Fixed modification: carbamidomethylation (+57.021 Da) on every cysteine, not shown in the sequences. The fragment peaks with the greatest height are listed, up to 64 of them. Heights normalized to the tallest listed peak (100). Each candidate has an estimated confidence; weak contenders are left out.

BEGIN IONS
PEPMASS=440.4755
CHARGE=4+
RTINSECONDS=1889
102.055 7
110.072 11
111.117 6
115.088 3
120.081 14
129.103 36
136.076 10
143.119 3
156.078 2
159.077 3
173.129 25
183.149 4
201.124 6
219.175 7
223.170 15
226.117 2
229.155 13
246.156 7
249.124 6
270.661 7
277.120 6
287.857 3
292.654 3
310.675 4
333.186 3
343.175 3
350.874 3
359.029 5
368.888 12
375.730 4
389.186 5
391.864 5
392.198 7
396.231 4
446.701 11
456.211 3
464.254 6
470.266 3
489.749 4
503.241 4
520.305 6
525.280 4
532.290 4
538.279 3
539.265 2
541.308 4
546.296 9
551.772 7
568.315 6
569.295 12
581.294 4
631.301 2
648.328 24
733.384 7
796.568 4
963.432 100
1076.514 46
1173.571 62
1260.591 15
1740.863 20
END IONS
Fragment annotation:
y2 246.16
y5 648.33
y6(2+) 389.19
y8 963.43
y9 1076.51
y10 1173.57
y10(3+) 391.86
y11 1260.59
y3-H2O 343.18
y5-NH3 631.30
b5-H2O 568.32
b5-NH3 569.30
b6-H2O(2+) 333.19
int. LS-CO 173.13
int. LS 201.12
immonium E 102.06
y10(3+) 13C 392.20
ID: QEKLSPLGEEMRDRA
Est. probability: 99%
Formula: C72H123N23O26S | Share of listed intensity explained: 53% | Cleavages seen: 7 of 14 | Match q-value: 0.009 | Protein's organism: Homo sapiens | Measured neutral mass: 1757.873 Da

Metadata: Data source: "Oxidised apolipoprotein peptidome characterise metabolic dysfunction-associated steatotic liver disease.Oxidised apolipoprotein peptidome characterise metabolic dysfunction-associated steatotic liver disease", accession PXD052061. Taxon: Homo sapiens. The sample: material: serum. Keep in mind that nobody digested this sample with a protease before measuring it. The experiment used Q Exactive as its mass spectrometer.